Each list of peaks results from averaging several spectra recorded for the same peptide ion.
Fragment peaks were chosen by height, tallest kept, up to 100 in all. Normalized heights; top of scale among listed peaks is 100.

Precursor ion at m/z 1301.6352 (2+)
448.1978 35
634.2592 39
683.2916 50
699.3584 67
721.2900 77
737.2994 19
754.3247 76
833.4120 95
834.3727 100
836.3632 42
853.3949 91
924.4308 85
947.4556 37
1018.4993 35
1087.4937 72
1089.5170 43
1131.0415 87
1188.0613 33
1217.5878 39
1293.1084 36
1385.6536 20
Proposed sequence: NINPDEAVAYGAAVQAAILSGEGN(+0.98)EK, 0.99
Formula: C111H176N30O42
Calculated monoisotopic mass: 2601.2558 Da
Ion assignments: 448.1978 [y4], 634.2592 [y6], 721.2900 [y7], 834.3727 [y8], 947.4556 [y9], 1018.4993 [y10], 1217.5878 [y12], 1131.0415 [y23^2], 1188.0613 [y24^2], 683.2916 [b6], 754.3247 [b7], 853.3949 [b8], 924.4308 [b9], 1087.4937 [b10], 1385.6536 [b14], 737.2994 [b7-17], 836.3632 [b8-17], 1293.1084 [parent-17^2]

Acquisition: The biological source of the sample is Zea mays. Fragmentation was carried out by CID.